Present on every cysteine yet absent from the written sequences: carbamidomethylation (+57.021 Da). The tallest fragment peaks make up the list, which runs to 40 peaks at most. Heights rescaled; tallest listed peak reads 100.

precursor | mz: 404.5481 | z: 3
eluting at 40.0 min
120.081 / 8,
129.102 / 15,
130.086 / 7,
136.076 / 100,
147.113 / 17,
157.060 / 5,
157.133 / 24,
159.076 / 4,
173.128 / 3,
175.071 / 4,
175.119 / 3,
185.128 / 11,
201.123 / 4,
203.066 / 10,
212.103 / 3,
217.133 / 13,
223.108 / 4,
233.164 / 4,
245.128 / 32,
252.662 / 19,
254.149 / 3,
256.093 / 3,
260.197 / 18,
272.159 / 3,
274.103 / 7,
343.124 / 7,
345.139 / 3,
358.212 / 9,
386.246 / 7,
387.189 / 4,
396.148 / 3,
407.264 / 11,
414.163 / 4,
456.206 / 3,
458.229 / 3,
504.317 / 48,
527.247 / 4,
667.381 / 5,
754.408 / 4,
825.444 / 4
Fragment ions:
y1 147.113
y2 260.197
y3 407.264
y4 504.317
y4++ 252.662
y5 667.381
y6 754.408
y7 825.444
b2 185.128
b3 272.159
b4 387.189
b5 458.229
y1-H2O 129.102
y1-NH3 130.086
b3-H2O 254.149
b6-H2O 527.247
a2 157.133
internal AS 159.076
internal LS-CO 173.128
internal SD-CO 175.071
internal LS 201.123
internal SD 203.066
internal PF-CO 217.133
internal PF 245.128
internal SDA-H2O 256.093
internal SDA 274.103
internal PFI 358.212
imm(F) 120.081
imm(Y) 136.076
Match: ALSDASYPFIK [99%]
PTMs: none
Monoisotopic mass: 1210.6234 Da
Mass error: -0.8 ppm
Matched intensity: 90%
Measured neutral mass: 1210.622 Da

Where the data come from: The digest was prepared with trypsin. The fragmentation method was HCD.